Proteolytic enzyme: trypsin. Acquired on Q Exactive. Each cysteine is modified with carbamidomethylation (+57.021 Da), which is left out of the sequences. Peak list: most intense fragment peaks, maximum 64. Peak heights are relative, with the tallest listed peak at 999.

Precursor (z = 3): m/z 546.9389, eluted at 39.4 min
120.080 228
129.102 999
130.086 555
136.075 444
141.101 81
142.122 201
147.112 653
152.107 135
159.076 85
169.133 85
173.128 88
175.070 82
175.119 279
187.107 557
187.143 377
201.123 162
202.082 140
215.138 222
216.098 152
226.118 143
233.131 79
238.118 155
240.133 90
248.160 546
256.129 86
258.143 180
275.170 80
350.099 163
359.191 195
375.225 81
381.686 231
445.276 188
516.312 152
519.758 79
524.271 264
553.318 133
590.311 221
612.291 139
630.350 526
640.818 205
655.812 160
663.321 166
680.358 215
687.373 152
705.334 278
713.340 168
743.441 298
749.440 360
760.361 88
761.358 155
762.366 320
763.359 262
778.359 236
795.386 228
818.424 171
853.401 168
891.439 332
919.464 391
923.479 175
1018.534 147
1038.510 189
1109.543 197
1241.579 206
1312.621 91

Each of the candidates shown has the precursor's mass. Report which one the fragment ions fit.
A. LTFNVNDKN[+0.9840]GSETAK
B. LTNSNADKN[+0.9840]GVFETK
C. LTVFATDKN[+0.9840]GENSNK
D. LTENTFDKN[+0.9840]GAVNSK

Answer B: LTNSNADKN[+0.9840]GVFETK. Matched fragment ions of the b and y series: 3 for A, 13 for B, 3 for C and 4 for D.

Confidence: 99%
Ion assignments:
| m/z | ion |
|---|---|
| 147.112 | y1 |
| 248.160 | y2 |
| 524.271 | y4 |
| 680.358 | y6 |
| 795.386 | y7 |
| 923.479 | y8 |
| 1038.510 | y9 |
| 519.758 | y9++ |
| 1109.543 | y10 |
| 612.291 | y11++ |
| 655.812 | y12++ |
| 763.359 | y14++ |
| 215.138 | b2 |
| 129.102 | y1-H2O |
| 130.086 | y1-NH3 |
| 359.191 | y3-H2O |
| 778.359 | y7-NH3 |
| 187.143 | a2 |
| 120.080 | imm. F |